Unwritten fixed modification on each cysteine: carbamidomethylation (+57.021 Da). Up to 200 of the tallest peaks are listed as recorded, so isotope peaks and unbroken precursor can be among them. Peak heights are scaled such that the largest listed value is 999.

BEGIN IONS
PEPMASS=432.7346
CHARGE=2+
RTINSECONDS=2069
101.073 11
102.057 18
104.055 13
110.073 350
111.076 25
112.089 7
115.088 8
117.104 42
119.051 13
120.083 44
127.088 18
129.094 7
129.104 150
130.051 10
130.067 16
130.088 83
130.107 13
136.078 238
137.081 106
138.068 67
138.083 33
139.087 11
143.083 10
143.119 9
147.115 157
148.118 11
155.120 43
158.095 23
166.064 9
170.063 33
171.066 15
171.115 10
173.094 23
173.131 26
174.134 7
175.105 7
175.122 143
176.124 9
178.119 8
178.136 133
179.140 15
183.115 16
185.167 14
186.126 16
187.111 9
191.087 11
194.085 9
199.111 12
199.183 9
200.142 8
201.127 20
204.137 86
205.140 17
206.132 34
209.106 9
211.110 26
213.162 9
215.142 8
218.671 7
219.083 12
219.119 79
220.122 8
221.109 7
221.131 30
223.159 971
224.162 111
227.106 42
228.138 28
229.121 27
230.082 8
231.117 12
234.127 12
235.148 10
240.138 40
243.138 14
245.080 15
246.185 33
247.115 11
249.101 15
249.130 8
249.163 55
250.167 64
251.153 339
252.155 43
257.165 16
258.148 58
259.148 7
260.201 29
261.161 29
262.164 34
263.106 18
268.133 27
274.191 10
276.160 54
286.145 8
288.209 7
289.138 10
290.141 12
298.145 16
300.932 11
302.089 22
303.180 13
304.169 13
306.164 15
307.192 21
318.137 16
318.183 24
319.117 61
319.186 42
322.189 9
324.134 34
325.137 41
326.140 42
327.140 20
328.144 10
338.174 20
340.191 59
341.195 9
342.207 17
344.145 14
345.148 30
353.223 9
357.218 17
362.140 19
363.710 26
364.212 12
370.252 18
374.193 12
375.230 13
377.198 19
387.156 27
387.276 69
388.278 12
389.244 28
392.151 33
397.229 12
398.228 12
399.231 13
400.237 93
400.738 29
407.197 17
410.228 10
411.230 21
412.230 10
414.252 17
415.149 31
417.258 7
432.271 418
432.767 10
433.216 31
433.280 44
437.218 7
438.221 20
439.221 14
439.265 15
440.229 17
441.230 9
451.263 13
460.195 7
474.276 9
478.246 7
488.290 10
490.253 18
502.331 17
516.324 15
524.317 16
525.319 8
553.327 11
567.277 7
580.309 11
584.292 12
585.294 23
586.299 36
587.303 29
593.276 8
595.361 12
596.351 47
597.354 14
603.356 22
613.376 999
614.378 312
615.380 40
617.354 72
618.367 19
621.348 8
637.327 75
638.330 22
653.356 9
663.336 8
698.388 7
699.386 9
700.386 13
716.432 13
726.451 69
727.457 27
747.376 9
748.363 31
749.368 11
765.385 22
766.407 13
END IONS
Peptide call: VQFDEVK (fairly high)
PTMs: none
Intensity explained: 9%
Cleavages seen: 6 of 6
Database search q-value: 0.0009
Identified fragments:
- immonium Q, 101.073
- immonium E, 102.057
- immonium F, 120.083
- y1-H2O, 129.104
- y1-NH3, 130.088
- y1, 147.115
- y1 isotope, 148.118
- a2, 200.142
- b2-NH3, 211.110
- b2, 228.138
- y2, 246.185
- y3-H2O, 357.218
- y6-H2O 2+, 374.193
- y3, 375.230
- y4, 490.253
- y5, 637.327
- y5 isotope, 638.330
- y6-H2O, 747.376
- y6-NH3, 748.363
- y6-NH3 isotope, 749.368
- y6, 765.385

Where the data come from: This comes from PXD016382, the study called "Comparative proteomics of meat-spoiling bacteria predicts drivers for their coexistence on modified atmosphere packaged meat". The sample: material: bacterial cells; medium: meat simulation medium; time: exponential growth phase. Digestion of the proteins employed trypsin. Instrument: Q Exactive HF-X; fragmentation: HCD.